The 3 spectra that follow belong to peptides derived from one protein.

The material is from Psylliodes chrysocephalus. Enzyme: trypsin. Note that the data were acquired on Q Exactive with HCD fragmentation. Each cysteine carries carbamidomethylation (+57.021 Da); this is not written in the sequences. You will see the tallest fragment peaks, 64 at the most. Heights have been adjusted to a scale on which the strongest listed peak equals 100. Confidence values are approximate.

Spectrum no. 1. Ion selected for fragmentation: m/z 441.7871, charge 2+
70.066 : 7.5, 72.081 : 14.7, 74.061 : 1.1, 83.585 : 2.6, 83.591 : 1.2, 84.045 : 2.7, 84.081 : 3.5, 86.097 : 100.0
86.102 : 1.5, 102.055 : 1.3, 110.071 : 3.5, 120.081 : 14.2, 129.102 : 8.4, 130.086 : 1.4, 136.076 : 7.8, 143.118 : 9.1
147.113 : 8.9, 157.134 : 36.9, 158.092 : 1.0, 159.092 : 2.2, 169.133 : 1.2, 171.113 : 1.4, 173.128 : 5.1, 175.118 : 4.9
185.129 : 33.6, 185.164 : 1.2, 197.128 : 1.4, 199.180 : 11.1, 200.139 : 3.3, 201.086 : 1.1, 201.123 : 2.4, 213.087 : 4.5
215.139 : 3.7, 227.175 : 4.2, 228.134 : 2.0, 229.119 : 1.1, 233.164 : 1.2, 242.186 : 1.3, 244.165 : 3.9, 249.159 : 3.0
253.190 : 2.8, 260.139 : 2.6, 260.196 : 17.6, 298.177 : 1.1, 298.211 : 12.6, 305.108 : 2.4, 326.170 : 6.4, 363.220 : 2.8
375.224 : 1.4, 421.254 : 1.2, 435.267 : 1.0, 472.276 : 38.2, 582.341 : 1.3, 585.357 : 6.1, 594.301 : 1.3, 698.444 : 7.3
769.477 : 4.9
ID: LALIPDLK (99%)
Peak identities: 147.113 = y1 | 260.196 = y2 | 375.224 = y3 | 472.276 = y4 | 585.357 = y5 | 698.444 = y6 | 769.477 = y7 | 185.129 = b2 | 298.211 = b3 | 129.102 = y1-H2O | 130.086 = y1-NH3 | 242.186 = y2-H2O | 157.134 = a2 | 199.180 = internal LI-CO | 201.123 = internal DL-CO | 213.087 = internal PD | 227.175 = internal LI | 229.119 = internal DL | 326.170 = internal IPD | 70.066 = imm. P | 84.081 = imm. K-NH3 | 86.097 = imm. L/I

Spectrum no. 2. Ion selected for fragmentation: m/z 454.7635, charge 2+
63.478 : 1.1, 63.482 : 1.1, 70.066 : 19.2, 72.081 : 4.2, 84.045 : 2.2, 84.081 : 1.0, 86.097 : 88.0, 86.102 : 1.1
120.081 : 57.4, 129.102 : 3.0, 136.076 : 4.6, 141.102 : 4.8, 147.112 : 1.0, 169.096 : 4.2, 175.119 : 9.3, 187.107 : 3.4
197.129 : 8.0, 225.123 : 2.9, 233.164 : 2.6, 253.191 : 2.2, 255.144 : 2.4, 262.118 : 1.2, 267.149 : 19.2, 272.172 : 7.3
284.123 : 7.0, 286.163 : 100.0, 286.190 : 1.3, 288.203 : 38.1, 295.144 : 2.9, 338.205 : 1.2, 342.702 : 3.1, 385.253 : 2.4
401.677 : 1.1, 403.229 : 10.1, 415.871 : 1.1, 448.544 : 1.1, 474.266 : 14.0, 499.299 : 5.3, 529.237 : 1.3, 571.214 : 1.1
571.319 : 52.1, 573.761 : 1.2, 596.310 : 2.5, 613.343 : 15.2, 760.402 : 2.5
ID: (pyro)-QILPADLR (99%)
Peak identities: 175.119 = y1 | 288.203 = y2 | 403.229 = y3 | 474.266 = y4 | 571.319 = y5 | 286.163 = y5^2 | 342.702 = y6^2 | 225.123 = b2 | 338.205 = b3 | 84.045 = a1 | 197.129 = a2 | 141.102 = internal PA-CO | 169.096 = internal PA | 284.123 = internal PAD | 70.066 = imm. P | 86.097 = imm. L/I

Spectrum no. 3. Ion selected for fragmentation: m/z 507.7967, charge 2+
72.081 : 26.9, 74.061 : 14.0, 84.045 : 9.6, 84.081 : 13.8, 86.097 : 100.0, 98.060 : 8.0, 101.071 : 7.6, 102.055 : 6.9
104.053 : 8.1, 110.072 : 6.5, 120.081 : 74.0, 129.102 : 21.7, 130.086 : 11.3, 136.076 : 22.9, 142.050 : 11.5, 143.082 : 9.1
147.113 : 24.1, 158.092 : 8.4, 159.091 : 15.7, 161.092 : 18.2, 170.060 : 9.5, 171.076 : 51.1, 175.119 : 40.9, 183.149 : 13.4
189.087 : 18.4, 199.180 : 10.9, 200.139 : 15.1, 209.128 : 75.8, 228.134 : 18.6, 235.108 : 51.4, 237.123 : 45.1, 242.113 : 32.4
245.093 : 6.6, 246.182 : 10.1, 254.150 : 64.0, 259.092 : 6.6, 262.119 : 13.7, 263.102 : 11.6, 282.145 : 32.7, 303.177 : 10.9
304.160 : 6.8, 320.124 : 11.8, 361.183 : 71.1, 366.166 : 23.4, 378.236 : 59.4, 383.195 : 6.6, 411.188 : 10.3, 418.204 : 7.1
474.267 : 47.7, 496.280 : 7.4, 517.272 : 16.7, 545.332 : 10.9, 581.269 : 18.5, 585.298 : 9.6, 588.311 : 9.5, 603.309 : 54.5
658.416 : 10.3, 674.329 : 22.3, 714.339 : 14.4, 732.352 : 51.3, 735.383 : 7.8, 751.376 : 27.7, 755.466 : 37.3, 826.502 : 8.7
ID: TSAPLGDLIK (99%)
Peak identities: 147.113 = y1 | 545.332 = y5 | 658.416 = y6 | 755.466 = y7 | 378.236 = y7^2 | 826.502 = y8 | 189.087 = b2 | 129.102 = y1-H2O | 130.086 = y1-NH3 | 171.076 = b2-H2O | 242.113 = b3-H2O | 74.061 = a1 | 161.092 = a2 | 383.195 = internal PLGD | 496.280 = internal PLGDL | 84.081 = imm. K-NH3 | 86.097 = imm. L/I

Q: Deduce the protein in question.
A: Aminopeptidase (PSYICH_LOCUS6241, A0A9P0CUU5).

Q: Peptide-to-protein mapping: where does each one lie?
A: LALIPDLK (123-130), TSAPLGDLIK (276-285), QILPADLR (790-797).

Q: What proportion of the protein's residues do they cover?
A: Together they cover 26 out of 963 residues (3%).